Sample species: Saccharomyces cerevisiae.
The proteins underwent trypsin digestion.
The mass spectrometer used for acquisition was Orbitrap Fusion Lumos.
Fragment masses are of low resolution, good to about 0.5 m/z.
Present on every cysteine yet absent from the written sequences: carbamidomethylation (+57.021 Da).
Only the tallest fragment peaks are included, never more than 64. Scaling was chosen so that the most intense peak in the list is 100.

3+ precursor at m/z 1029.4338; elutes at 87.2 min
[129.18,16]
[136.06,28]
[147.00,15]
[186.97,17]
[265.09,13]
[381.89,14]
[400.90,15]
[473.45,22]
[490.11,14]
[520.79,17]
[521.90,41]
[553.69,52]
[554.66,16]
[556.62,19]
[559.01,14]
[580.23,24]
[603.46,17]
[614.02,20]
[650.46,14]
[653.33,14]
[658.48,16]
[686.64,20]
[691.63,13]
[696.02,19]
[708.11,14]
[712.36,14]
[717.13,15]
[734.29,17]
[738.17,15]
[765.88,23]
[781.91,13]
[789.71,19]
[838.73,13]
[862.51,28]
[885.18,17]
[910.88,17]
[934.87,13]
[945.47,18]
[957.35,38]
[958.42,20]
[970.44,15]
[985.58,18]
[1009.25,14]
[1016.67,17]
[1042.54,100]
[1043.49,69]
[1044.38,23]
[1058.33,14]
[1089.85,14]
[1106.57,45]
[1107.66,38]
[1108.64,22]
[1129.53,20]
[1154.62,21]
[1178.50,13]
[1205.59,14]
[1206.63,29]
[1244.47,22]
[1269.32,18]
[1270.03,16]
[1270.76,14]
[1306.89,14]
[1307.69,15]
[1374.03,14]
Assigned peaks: 129.18 y1-H2O, 136.06 immonium Y, 147.00 y1, 265.09 b2-H2O, 553.69 y9²⁺, 580.23 b5-H3PO4, 658.48 b12-H3PO4²⁺, 734.29 y6, 862.51 y7, 957.35 b8-H3PO4, 958.42 b8-H3PO4 13C, 1009.25 y8, 1058.33 b9-H3PO4, 1106.57 y9, 1107.66 y9 13C, 1129.53 b10-H3PO4, 1244.47 b11-H3PO4
Proposed sequence: S(ph)DEEHTFETADAGSSATYPM(ox)QCSALRK with an M+1 precursor (65%); SDEEHT(ph)FETADAGSSATYPM(ox)QCSALRK with an M+1 precursor (10%); SDEEHTFETADAGSSAT(ph)YPM(ox)QCSALRK with an M+1 precursor (10%); SDEEHTFETADAGSS(ph)ATYPM(ox)QCSALRK with an M+1 precursor (5%)
Protein's organism: Saccharomyces cerevisiae